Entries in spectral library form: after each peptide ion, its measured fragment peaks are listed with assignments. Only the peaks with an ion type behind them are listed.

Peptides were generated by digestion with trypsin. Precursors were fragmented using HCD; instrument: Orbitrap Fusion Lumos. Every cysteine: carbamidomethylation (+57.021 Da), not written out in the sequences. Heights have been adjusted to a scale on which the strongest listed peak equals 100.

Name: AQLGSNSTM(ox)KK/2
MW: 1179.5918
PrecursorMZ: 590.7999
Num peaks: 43
129.102 6 y1-H2O+
130.085 3 y1-NH3+
147.112 3 y1+
171.112 2 internal LG
172.107 4 a2+
183.075 39 b2-NH3+
200.102 100 b2+
275.206 4 y2+
276.136 4 internal M(ox)K
313.186 9 b3+
353.180 4 b4-NH3+
358.244 3 y3-CH4SO+
402.713 3 y8-CH4SO++
406.201 4 y7++
422.241 6 y3+
434.712 9 y8++
440.212 2 b5-NH3+
459.254 6 y9-CH4SO++
459.288 2 y4-CH4SO+
482.248 2 y9-H2O++
482.741 3 y9-NH3++
491.253 31 y9++
506.261 2 y4-NH3+
523.288 6 y4+
546.276 7 y10-H2O++
546.771 18 y10-NH3++
555.282 5 y10++
558.802 7 precursor-CH4SO++
581.797 2 precursor-H2O++
582.291 2 precursor-NH3++
610.319 5 y5+
658.316 2 b7+
660.363 5 y6-CH4SO+
724.361 8 y6+
747.396 9 y7-CH4SO+
804.417 43 y8-CH4SO+
811.394 12 y7+
850.405 7 y8-H2O+
851.392 3 y8-NH3+
868.414 76 y8+
917.499 55 y9-CH4SO+
963.483 5 y9-H2O+
981.497 68 y9+
Reliability: 0.99

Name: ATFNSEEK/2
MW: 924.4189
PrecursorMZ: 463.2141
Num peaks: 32
120.080 48 immonium F
129.101 27 y1-H2O+
130.085 11 y1-NH3+
145.096 39 a2+
147.112 14 y1+
155.080 5 b2-H2O+
173.091 23 b2+
202.081 4 internal NS
217.080 14 internal SE
221.127 31 internal TF-CO
231.111 9 internal TF-H2O
249.122 5 internal TF
258.143 22 y2-H2O+
259.091 3 internal EE
262.117 16 internal FN
276.154 31 y2+
331.122 5 internal NSE
346.122 5 internal SEE
349.150 4 internal FNS
377.172 5 y6++
387.185 12 y3-H2O+
405.195 9 y3+
474.217 5 y4-H2O+
492.228 49 y4+
588.259 5 y5-H2O+
589.241 16 y5-NH3+
606.270 75 y5+
735.328 3 y6-H2O+
736.315 8 y6-NH3+
753.337 100 y6+
836.377 5 y7-H2O+
854.384 16 y7+
Reliability: 0.99